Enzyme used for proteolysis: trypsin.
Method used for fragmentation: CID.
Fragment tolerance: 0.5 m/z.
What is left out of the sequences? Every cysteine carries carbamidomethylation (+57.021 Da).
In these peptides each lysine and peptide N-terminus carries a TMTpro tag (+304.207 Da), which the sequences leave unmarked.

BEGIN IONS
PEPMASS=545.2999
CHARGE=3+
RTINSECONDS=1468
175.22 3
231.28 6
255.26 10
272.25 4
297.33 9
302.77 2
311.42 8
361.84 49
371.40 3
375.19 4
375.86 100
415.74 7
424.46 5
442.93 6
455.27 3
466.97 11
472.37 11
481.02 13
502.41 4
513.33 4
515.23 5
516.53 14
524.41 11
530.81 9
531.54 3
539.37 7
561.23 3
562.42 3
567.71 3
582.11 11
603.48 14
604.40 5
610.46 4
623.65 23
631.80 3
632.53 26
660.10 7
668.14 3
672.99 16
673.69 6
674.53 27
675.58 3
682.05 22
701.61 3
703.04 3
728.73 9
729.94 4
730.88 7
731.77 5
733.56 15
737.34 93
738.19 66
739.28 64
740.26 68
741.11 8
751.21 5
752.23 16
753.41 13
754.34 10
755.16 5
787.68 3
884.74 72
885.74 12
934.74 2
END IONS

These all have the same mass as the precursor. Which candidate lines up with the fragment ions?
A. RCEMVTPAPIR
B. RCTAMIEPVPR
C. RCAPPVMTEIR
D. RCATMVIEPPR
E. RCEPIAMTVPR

Select E (RCEPIAMTVPR).

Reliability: firm, 99%
Ions assigned:
b3++	375.86
y8	884.74
y6	674.53
b8++	632.53
b8-H2O++	623.65
b9++	682.05
b9-H2O++	672.99
b3-NH3	733.56
y5	603.48
b6++	516.53
b5++	481.02
y8 13C	885.74
b7++	582.11
y4	472.37
y2-NH3	255.26
b2++	311.42
y8++	442.93
y2	272.25
y7	787.68
y3	371.40
y1	175.22
y6 13C	675.58